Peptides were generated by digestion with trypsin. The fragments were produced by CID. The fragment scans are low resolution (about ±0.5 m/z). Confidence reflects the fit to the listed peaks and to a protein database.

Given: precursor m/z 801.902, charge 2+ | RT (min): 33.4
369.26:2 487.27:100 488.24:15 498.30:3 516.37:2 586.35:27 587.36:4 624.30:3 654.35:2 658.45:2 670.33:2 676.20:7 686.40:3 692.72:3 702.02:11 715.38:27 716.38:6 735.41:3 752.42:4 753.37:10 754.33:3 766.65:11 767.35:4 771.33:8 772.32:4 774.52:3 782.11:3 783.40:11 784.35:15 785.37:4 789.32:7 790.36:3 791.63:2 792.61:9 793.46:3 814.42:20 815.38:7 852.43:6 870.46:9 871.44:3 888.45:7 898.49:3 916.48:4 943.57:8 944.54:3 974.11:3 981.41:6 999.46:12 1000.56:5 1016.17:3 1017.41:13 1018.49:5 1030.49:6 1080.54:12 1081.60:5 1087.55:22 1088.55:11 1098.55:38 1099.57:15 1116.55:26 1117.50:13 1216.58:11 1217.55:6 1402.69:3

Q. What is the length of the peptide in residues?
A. Its length is 16 residues.

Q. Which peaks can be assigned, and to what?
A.
y5	487.27
y6	586.35
y7	715.38
y8	814.42
y9	943.57
y10	1030.49
y11	1087.55
y12	1216.58
y13²⁺	658.45
y14	1402.69
y14²⁺	702.02
b5	516.37
b8	789.32
b9	888.45
b10	1017.41
b11	1116.55
b4-H2O	369.26
b5-H2O	498.30
b8-H2O	771.33
b9-H2O	870.46
b10-H2O	999.46
b11-H2O	1098.55
y6 M+1	587.36
y7 M+1	716.38
b8-H2O M+1	772.32
b8 M+1	790.36
y8 M+1	815.38
b9-H2O M+1	871.44
y9 M+1	944.54
b10-H2O M+1	1000.56
b10 M+1	1018.49
y11 M+1	1088.55
b11-H2O M+1	1099.57
b11 M+1	1117.50
y12 M+1	1217.55

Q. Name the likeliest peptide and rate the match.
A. TVSVEGSEVEVPAGSR [very strong]

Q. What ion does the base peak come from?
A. m/z 487.27 represents y5, namely the last 5 residues (PAGSR), charge 1+.